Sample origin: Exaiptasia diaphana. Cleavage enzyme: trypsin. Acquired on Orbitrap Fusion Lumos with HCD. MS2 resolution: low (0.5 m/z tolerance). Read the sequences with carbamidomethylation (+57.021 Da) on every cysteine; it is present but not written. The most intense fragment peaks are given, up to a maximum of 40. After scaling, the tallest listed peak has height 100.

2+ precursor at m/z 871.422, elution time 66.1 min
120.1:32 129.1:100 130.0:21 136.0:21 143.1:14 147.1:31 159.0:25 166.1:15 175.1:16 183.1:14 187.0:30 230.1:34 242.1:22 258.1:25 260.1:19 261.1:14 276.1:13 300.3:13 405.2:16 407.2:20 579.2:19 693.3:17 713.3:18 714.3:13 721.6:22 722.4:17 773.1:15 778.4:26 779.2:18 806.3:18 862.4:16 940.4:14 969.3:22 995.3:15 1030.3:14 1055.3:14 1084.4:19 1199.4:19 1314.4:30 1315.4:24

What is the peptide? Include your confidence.
DALKDDDYLNGDFIK
Est. probability: 0.99

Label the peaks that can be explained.
120.1 [imm(F)], 129.1 [y1-H2O], 136.0 [imm(Y)], 147.1 [y1], 159.0 [a2], 187.0 [b2], 242.1 [y2-H2O], 260.1 [y2], 300.3 [b3], 407.2 [y3], 579.2 [y5], 693.3 [y6], 773.1 [b7], 778.4 [y13++], 806.3 [y7], 862.4 [parent-H2O++], 969.3 [y8], 1084.4 [y9], 1199.4 [y10], 1314.4 [y11], 1315.4 [y11 isotope]

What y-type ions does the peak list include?
y1, y2, y3, y5, y6, y7, y8, y9, y10, y11 and y13.

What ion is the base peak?
The signal at m/z 129.1 corresponds to y1-H2O, namely the last residue (K), charge 1+ after loss of water.

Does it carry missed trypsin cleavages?
1 altogether: after K4.

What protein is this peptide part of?
Malate dehydrogenase (A0A913XKD0), residues 211 to 225.